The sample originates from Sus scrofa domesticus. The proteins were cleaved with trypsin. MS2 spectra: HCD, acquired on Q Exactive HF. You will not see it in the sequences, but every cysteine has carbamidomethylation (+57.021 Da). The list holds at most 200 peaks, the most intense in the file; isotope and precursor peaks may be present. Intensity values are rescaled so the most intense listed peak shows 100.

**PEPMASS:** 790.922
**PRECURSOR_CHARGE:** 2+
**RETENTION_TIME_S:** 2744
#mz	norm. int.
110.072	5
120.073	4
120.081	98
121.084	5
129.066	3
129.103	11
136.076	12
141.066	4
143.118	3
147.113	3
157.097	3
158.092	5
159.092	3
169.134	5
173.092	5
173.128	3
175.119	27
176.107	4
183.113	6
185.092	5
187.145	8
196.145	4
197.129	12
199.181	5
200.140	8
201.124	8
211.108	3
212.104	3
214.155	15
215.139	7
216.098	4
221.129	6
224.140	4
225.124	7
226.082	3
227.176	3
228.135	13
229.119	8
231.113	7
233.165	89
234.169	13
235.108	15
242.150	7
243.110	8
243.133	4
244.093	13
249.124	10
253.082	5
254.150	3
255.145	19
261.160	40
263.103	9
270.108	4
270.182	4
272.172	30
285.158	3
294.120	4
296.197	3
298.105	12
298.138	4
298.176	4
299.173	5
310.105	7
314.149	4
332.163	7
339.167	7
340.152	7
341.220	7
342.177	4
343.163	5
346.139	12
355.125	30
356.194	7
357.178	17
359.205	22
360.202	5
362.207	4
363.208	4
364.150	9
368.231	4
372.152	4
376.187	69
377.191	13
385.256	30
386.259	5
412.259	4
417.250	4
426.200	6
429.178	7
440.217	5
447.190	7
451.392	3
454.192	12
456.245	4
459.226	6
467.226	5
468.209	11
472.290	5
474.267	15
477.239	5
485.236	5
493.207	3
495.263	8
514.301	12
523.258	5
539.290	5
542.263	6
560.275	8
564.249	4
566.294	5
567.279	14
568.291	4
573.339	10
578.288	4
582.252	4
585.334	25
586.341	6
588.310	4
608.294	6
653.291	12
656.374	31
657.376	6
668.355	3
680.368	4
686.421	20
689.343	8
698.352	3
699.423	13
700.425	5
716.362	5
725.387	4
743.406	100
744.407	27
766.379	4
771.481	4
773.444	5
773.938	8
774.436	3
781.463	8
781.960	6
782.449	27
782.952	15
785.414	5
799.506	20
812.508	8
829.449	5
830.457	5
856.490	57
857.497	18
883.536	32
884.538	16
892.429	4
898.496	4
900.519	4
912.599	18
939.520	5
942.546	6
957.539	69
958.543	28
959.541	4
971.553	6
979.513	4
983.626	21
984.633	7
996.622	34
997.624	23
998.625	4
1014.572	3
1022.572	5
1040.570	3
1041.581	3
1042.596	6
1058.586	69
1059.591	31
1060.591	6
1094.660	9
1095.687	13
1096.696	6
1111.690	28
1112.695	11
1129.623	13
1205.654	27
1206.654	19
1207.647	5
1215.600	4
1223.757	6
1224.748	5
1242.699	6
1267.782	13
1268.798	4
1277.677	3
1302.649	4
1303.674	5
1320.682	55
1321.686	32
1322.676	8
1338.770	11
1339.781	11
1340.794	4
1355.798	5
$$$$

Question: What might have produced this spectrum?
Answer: FLDFTTLSAAELPR
Confidence in the match: confident

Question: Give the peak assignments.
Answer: 120.081 -> F immonium, 121.084 -> F immonium 13C, 158.092 -> y1-NH3, 173.128 -> LS-CO internal, 175.119 -> y1, 183.113 -> LS-H2O internal, 187.145 -> TL-CO internal, 197.129 -> TL-H2O internal, 201.124 -> LS internal, 215.139 -> TL internal, 221.129 -> FT-CO internal, 225.124 -> EL-H2O internal, 229.119 -> LD internal, 231.113 -> FT-H2O internal, 233.165 -> a2, 234.169 -> a2 13C, 235.108 -> DF-CO internal, 243.133 -> EL internal, 249.124 -> FT internal, 255.145 -> y2-NH3, 261.160 -> b2, 263.103 -> DF internal, 272.172 -> y2, 346.139 -> DFT-H2O internal, 364.150 -> DFT internal, 368.231 -> y3-NH3, 376.187 -> b3, 377.191 -> b3 13C, 385.256 -> y3, 386.259 -> y3 13C, 495.263 -> a4, 514.301 -> y4, 523.258 -> b4, 585.334 -> y5, 586.341 -> y5 13C, 656.374 -> y6, 657.376 -> y6 13C, 743.406 -> y7, 744.407 -> y7 13C, 856.490 -> y8, 857.497 -> y8 13C, 939.520 -> y9-H2O, 957.539 -> y9, 958.543 -> y9 13C, 959.541 -> y9 13C2, 1040.570 -> y10-H2O, 1041.581 -> y10-H2O 13C, 1058.586 -> y10, 1059.591 -> y10 13C, 1060.591 -> y10 13C2, 1205.654 -> y11, 1206.654 -> y11 13C, 1207.647 -> y11 13C2, 1320.682 -> y12, 1321.686 -> y12 13C

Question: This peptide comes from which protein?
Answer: Raftlin, lipid raft linker 1 (RFTN1, A0A8D1Y2K5), residues 40 to 53 (shared; other genes: 1).

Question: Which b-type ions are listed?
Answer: b2, b3 and b4.

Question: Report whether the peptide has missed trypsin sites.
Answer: It has none.